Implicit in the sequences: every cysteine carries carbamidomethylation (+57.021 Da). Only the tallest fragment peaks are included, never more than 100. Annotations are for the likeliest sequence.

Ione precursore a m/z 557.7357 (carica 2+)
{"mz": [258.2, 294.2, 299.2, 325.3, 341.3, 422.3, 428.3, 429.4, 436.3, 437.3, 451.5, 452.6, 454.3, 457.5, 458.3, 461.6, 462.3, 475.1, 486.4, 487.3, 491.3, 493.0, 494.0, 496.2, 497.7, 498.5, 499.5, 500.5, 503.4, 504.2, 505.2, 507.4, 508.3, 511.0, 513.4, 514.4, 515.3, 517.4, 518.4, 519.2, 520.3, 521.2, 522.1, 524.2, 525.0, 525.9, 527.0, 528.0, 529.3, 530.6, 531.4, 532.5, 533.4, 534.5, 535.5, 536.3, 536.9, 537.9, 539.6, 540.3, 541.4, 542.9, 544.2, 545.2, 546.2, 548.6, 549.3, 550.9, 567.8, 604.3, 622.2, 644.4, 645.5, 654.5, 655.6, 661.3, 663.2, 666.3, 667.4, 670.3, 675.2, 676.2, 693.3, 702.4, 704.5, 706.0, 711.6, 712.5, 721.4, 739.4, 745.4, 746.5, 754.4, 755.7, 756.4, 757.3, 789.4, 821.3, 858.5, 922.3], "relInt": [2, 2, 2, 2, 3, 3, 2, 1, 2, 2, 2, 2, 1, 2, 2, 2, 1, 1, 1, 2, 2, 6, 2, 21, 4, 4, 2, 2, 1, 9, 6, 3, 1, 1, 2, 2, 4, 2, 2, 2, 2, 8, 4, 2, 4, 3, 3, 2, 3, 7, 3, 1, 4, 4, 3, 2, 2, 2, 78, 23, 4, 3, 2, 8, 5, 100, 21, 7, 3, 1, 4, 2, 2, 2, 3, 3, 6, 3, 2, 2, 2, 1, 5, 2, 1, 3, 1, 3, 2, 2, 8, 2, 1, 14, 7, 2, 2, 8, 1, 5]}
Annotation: y3 = 294.2 | y4 = 422.3 | b6 = 622.2 | b7 = 693.3 | b8 = 821.3 | b9 = 922.3 | precursor-H2O²⁺ = 548.6
First choice: YGSENAAQTSS
Match confidence: confident, 99%
Not ruled out: none in contention
Mods: none | Elemental formula: C44H67N13O21 | Theoretical neutral mass: 1113.4574 Da | Precursor error: -0.5 ppm | Backbone bonds with an ion: 4 of 10 | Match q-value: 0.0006 | From protein: Protein farnesyltransferase/geranylgeranyltransferase type-1 subunit alpha (CGI_10023269, K1QXR6) | Position in protein: 317-327 | Measured neutral mass: 1113.457 Da | Residues whose order the peaks leave open: Y1-A6

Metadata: The sample was sourced from Magallana gigas. Conditions of this sample: material: gill mitochondria; extract: phosphoprotein-enriched mitochondrial proteins. Enzymatic digestion was performed using trypsin. Expect fragment mass errors of up to 0.5 m/z.